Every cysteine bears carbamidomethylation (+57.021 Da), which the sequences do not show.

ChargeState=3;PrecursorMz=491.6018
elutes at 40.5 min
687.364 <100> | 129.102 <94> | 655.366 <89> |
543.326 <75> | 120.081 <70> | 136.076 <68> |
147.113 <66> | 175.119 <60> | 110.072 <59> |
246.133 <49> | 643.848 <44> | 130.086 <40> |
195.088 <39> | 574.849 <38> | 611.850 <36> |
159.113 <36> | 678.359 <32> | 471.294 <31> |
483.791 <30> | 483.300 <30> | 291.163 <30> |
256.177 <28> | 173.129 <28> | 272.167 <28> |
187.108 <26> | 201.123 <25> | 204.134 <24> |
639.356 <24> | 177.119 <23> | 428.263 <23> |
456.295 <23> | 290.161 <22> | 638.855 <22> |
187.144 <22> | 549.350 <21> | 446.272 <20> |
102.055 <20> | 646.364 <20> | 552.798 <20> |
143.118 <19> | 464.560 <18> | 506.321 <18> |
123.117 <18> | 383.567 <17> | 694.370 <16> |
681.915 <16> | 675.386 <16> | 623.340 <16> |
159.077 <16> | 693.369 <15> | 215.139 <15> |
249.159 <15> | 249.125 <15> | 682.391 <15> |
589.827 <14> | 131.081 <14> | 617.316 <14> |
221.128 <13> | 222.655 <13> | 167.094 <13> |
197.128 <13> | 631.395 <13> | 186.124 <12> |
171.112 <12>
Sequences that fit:
* VSLRPEM[+15.9949]TPSLAR (high, 99%)
PTMs: oxidation on M7
Calculated monoisotopic mass: 1471.7817 Da
Precursor error: +1.3 ppm
Intensity explained: 33%
Cleavages seen: 7 of 12
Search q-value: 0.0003
Taxon: Ectocarpus siliculosus
Neutral mass: 1471.784 Da
Marked peaks: 687.364 = y_12++, 655.366 = y_12-CH4SO++, 543.326 = y_5, 175.119 = y_1, 643.848 = y_11++, 611.850 = y_11-CH4SO++, 159.113 = a_2, 678.359 = y_12-H2O++, 272.167 = y_5++, 187.108 = b_2, 428.263 = y_4-H2O, 456.295 = b_4, 446.272 = y_4, 102.055 = imm E, 682.391 = b_6

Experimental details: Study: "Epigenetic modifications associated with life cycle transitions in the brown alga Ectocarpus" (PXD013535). The biological source of the sample is Ectocarpus siliculosus. Experimental condition: strain: Ec32; material: histones from isolated nuclei; extract: acid-extracted histones, SDS-PAGE gel band, protease digest. Enzyme used for proteolysis: trypsin. Fragmentation was carried out by HCD, with Q Exactive HF-X as the instrument.